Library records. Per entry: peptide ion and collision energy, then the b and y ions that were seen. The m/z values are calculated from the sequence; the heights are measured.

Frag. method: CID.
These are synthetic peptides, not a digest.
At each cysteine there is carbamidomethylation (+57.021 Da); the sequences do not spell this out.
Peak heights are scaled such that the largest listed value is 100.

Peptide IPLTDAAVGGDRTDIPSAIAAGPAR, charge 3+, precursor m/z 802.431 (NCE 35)
324.228: 3 [b3], 343.209: 3 [y3], 400.230: 13 [y4]
407.233: 1 [y9^2], 425.276: 2 [b4], 455.759: 17 [y10^2]
471.267: 15 [y5], 512.301: 5 [y11^2], 540.303: 7 [b5]
542.305: 23 [y6], 569.814: 3 [y12^2], 583.812: 3 [b12^2]
611.340: 4 [b6], 634.336: 3 [b13^2], 655.389: 15 [y7]
682.377: 11 [b7], 691.849: 55 [b14^2], 698.389: 21 [y14^2]
726.426: 13 [y8], 748.391: 29 [b15^2], 755.902: 4 [y15^2]
781.445: 15 [b8], 784.413: 29 [y16^2], 813.458: 79 [y9]
838.467: 2 [b9], 840.434: 2 [b17^2], 862.458: 52 [y18^2]
875.952: 10 [b18^2], 897.977: 46 [y19^2], 910.510: 65 [y10]
932.494: 8 [b19^2], 933.495: 57 [y20^2], 968.013: 6 [b20^2]
991.008: 51 [y21^2], 1003.531: 10 [b21^2], 1010.515: 3 [b11]
1023.595: 21 [y11], 1032.042: 1 [b22^2], 1041.532: 100 [y22^2]
1080.568: 2 [b23^2], 1098.074: 86 [y23^2], 1116.087: 2 [b24^2]
1138.621: 4 [y12], 1146.601: 27 [y24^2], 1239.669: 2 [y13]
1382.691: 11 [b14], 1495.775: 11 [b15]

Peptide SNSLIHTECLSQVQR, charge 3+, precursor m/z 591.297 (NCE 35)
175.119: 4 [y1], 202.082: 9 [b2], 265.656: 1 [y4^2]
289.114: 4 [b3], 303.178: 16 [y2], 309.172: 6 [y5^2]
365.714: 5 [y6^2], 402.198: 29 [b4], 441.719: 3 [b8^2]
445.729: 7 [y7^2], 510.251: 2 [y8^2], 515.282: 3 [b5]
521.735: 10 [b9^2], 530.305: 28 [y4], 560.774: 4 [y9^2]
578.277: 25 [b10^2], 617.337: 48 [y5], 621.793: 17 [b11^2]
629.304: 15 [y10^2], 652.341: 2 [b6], 685.822: 46 [b12^2]
730.421: 10 [y6], 735.356: 20 [b13^2], 742.388: 27 [y12^2]
753.389: 1 [b7], 785.904: 100 [y13^2], 799.386: 30 [b14^2]
842.925: 1 [y14^2], 882.432: 5 [b8], 890.451: 6 [y7]
1042.462: 3 [b9], 1155.546: 3 [b10]

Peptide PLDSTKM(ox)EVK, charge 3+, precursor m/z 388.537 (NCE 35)
147.113: 14 [y1], 211.144: 14 [b2], 246.181: 74 [y2]
261.633: 3 [y4^2], 326.171: 37 [b3], 375.224: 14 [y3]
376.205: 37 [y6^2], 395.194: 6 [b7^2], 413.203: 3 [b4]
419.721: 49 [y7^2], 459.715: 69 [b8^2], 477.234: 71 [y8^2]
509.250: 23 [b9^2], 514.251: 9 [b5], 522.259: 17 [y4]
533.776: 100 [y9^2], 642.346: 6 [b6]

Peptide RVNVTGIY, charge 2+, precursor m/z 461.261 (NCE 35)
182.081: 38 [y1], 295.165: 2 [y2], 352.187: 3 [y3]
370.724: 20 [b7^2], 453.234: 9 [y4], 469.288: 8 [b4]
570.336: 6 [b5], 627.357: 12 [b6], 740.441: 100 [b7]

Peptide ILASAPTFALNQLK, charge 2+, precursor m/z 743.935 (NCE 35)
227.175: 2 [b2], 298.213: 4 [b3], 385.245: 3 [b4]
456.282: 19 [b5], 502.298: 7 [y4], 516.298: 6 [y9^2]
551.816: 2 [y10^2], 615.382: 5 [y5], 630.851: 13 [y12^2]
686.420: 6 [y6], 687.393: 4 [y13^2], 801.451: 1 [b8]
833.488: 3 [y7], 934.536: 2 [y8], 985.572: 1 [b10]
1031.588: 100 [y9], 1102.625: 8 [y10], 1189.658: 10 [y11]
1227.673: 1 [b12], 1260.695: 12 [y12], 1340.757: 2 [b13]

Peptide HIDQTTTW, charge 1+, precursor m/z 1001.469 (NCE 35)
306.145: 1 [y2], 366.177: 13 [b3], 407.193: 1 [y3]
494.236: 30 [b4], 508.240: 3 [y4], 595.283: 29 [b5]
636.299: 8 [y5], 696.331: 41 [b6], 751.326: 10 [y6]
797.379: 100 [b7], 864.410: 3 [y7]

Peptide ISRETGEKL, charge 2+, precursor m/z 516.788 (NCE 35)
201.123: 1 [b2], 260.197: 11 [y2], 357.224: 2 [b3]
387.193: 1 [b7^2], 389.239: 1 [y3], 416.730: 3 [y7^2]
446.261: 2 [y4], 451.241: 28 [b8^2], 460.246: 73 [y8^2]
486.267: 7 [b4], 547.309: 4 [y5], 587.315: 8 [b5]
644.336: 7 [b6], 676.351: 2 [y6], 773.379: 100 [b7]
832.452: 1 [y7], 901.474: 8 [b8], 919.484: 2 [y8]